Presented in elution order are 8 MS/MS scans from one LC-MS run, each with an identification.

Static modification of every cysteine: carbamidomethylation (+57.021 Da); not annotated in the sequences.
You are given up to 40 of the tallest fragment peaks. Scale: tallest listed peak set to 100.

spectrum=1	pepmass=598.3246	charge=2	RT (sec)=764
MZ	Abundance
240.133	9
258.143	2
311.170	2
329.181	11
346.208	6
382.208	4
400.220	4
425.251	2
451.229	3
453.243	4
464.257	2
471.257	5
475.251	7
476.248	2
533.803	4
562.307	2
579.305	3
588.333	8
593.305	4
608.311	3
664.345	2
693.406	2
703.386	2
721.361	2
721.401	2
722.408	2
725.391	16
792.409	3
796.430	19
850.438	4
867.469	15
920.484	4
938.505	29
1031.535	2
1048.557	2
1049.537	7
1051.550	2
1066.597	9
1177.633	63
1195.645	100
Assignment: EKAAAHLEAGAK
ID confidence: very strong, 99%
Error: -0.9 ppm | Residues the ladder does not order: A9-A11
Assignments: 240.13 (b2-H2O), 258.14 (b2), 311.17 (b3-H2O), 329.18 (b3), 346.21 (y4), 382.21 (b4-H2O), 400.22 (b4), 451.23 (internal AHLE), 453.24 (b5-H2O), 471.26 (b5), 475.25 (y5), 533.80 (y11++), 588.33 (y6), 608.31 (b6), 693.41 (a7), 703.39 (b7-H2O), 721.40 (b7), 725.39 (y7), 796.43 (y8), 850.44 (b8), 867.47 (y9), 920.48 (y10-H2O), 938.51 (y10), 1031.54 (b11-H2O), 1049.54 (b11), 1066.60 (y11), 1195.65 (prec)

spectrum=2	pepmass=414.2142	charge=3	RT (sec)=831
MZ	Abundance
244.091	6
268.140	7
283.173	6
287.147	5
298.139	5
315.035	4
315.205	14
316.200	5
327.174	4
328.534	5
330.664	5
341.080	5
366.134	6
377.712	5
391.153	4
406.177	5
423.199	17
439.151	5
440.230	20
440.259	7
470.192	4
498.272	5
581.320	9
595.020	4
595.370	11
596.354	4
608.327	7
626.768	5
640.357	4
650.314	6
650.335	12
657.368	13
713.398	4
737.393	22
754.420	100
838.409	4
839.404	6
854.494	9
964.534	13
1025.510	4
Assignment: SGDQVPARDPAK
ID confidence: strong, 90%
Error: +0.0 ppm | Residues the ladder does not order: S1-V5, A7-D9, P10-K12
Assignments: 244.09 (internal DQ), 315.21 (y3), 377.71 (y7++), 470.19 (b5-NH3), 657.37 (y6), 737.39 (y7-NH3), 754.42 (y7), 964.53 (y9-NH3)

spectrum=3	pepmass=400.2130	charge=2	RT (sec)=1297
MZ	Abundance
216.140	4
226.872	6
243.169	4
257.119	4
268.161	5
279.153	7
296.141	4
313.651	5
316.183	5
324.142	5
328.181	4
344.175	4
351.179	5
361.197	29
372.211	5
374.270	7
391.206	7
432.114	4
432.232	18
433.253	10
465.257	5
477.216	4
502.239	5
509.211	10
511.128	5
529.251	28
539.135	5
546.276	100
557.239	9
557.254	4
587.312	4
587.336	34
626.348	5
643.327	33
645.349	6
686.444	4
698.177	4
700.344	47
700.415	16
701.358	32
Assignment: VGPNAWR
ID confidence: very strong, 99%
Error: -2.8 ppm | Residues the ladder does not order: W6-R7
Assignments: 313.65 (y5-NH3++), 344.18 (y2-NH3), 361.20 (y2), 391.21 (prec-H2O++), 432.23 (y3), 529.25 (y4-NH3), 546.28 (y4), 643.33 (y5), 700.34 (y6)

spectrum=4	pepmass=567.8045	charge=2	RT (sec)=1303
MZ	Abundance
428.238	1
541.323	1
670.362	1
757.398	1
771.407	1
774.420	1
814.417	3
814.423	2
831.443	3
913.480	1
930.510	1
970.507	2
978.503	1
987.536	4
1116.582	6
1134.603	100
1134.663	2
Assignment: FGVGSEINRR
ID confidence: strong, 90%
Error: +0.3 ppm | Residues the ladder does not order: S5-R10
Assignments: 428.24 (y3-NH3), 541.32 (y4-NH3), 670.36 (y5-NH3), 757.40 (y6-NH3), 774.42 (y6), 814.42 (y7-NH3), 831.44 (y7), 913.48 (y8-NH3), 930.51 (y8), 970.51 (y9-NH3), 987.54 (y9), 1134.60 (prec)

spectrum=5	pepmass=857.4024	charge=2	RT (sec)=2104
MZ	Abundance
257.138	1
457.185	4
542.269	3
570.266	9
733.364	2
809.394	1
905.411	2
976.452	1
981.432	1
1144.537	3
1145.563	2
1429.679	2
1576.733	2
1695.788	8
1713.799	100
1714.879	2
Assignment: HFGDLPAAGDIGMEAGR
ID confidence: strong, 90%
Error: -2.2 ppm | Residues the ladder does not order: G3-D4, P6-A7, G9-D10, I11-R17
Assignments: 257.14 (a2), 457.19 (b4), 542.27 (a5), 570.27 (b5), 733.36 (y7), 809.39 (b8), 905.41 (y9), 976.45 (y10), 981.43 (b10), 1144.54 (y12), 1429.68 (y15), 1576.73 (y16), 1713.80 (prec)

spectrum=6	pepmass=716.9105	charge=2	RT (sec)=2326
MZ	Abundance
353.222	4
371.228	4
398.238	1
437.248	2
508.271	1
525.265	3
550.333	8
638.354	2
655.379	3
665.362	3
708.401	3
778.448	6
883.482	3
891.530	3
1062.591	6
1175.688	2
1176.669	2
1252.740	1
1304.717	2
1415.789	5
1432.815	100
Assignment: KEIGNLIDIVYR
ID confidence: very strong, 99%
Error: -1.5 ppm | Residues the ladder does not order: G4-N5, V10-R12
Assignments: 353.22 (b3-H2O), 371.23 (b3), 398.24 (internal IGNL), 437.25 (y3), 525.27 (b5-NH3), 550.33 (y4), 638.35 (b6-NH3), 655.38 (b6), 665.36 (y5), 708.40 (prec-NH3++), 778.45 (y6), 883.48 (b8), 891.53 (y7), 1062.59 (y9), 1175.69 (y10), 1304.72 (y11), 1432.82 (prec)

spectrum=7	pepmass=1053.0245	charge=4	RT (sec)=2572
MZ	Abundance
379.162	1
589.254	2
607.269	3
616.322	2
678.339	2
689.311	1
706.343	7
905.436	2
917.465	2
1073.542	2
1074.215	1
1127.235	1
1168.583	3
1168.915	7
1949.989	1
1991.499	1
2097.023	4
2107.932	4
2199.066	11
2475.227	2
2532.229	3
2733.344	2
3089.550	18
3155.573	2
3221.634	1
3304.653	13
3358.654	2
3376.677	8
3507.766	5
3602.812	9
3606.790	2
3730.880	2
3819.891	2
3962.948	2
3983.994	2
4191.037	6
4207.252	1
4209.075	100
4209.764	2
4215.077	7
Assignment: LDYSQVQASQPFLTVGYIPMHPGPDGIRPAPMEPGDVTK
ID confidence: strong, 90%
Error: -0.5 ppm | Residues the ladder does not order: L1-S4, Q7-A8, S9-Q10, P11-V15, Y17-I18, P19-H21, P22-E33, P34-K39
Assignments: 379.16 (internal YSQ), 589.25 (b5-H2O), 607.27 (b5), 616.32 (y6), 689.31 (b6-NH3), 706.34 (b6), 905.44 (b8), 917.47 (y18++), 1168.58 (y33+++), 1168.92 (y33+++ 13C), 2199.07 (y21), 2475.23 (y23), 2532.23 (y24), 3089.55 (y29), 3304.65 (y31), 3358.65 (y32-NH3), 3602.81 (y34), 3730.88 (y35), 3962.95 (y37-H2O), 4209.08 (prec)

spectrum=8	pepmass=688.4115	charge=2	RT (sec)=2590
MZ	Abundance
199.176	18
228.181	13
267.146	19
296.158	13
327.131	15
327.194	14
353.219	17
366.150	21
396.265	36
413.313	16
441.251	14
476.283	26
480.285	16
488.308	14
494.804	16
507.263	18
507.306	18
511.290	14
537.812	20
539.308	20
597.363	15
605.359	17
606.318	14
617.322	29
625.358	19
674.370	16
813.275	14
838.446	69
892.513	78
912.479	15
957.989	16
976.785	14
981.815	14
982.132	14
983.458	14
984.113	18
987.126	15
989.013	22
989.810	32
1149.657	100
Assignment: ILGSLTTLTVVMK
ID confidence: strong, 90%
Error: -5.2 ppm | Residues the ladder does not order: G3-L5, T6-T9, V10-K13
Assignments: 353.22 (b4-H2O), 476.28 (y4), 537.81 (y10-H2O++), 892.51 (y8), 1149.66 (y11)

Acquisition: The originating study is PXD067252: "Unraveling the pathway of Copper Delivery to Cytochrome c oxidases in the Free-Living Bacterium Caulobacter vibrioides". Sample from Caulobacter vibrioides NA1000. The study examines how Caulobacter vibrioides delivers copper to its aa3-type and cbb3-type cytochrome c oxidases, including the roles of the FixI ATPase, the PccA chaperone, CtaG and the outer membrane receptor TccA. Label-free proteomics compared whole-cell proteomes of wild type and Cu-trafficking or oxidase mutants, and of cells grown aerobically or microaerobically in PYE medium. Conditions of this sample: strain: NA1000; material: whole cells. The proteins were cleaved with trypsin. The peptides were measured on timsTOF Pro.